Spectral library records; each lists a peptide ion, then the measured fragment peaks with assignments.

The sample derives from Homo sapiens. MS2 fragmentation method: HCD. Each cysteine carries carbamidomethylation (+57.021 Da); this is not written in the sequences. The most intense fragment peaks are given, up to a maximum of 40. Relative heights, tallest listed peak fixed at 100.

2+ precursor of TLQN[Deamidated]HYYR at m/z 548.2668
129.102 22
187.130 5
187.145 100 a2
215.140 42 b2
232.003 5
232.061 9
234.144 17
272.171 6
319.148 5
338.179 5
375.977 5
397.141 16
432.193 25
432.689 36 y6-NH3++
438.208 6
441.201 41 y6++
441.697 6
454.971 24
460.993 22
465.962 6
491.703 6
497.741 9 y7++
499.721 5
500.219 5
500.708 37
524.681 6
539.262 30 precursor-H2O++
539.763 32 precursor-H2O++ isotope
540.256 9
542.576 6
638.303 9 y4
704.804 9
720.959 5
753.335 51 y5
757.337 6
855.383 5
863.365 5
881.395 76 y6
883.384 6
914.088 5
Chance of being right: 0.98

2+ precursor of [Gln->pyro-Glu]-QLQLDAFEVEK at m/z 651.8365
129.103 3 y1-H2O
147.113 3 y1
167.056 6
197.129 19 a2
225.043 12
225.124 16 b2
227.176 3
239.096 14
258.146 4 y2-H2O
276.156 6 y2
277.119 3 internal FE
285.011 16
294.952 4
299.062 5
341.021 7
353.183 58 b3
355.072 33
357.175 4 internal QLD
359.030 100
362.892 3
362.964 3
375.224 6 y3
429.090 31
433.225 4
481.250 32
504.266 4 y4
530.774 7 y9-H2O++
559.088 3
581.295 6 b5
633.826 4
675.101 3
722.375 25 y6
753.808 3
767.376 4
768.224 3
837.403 39 y7
864.446 4
950.485 30 y8
961.492 6
962.510 4
Chance of being right: 0.99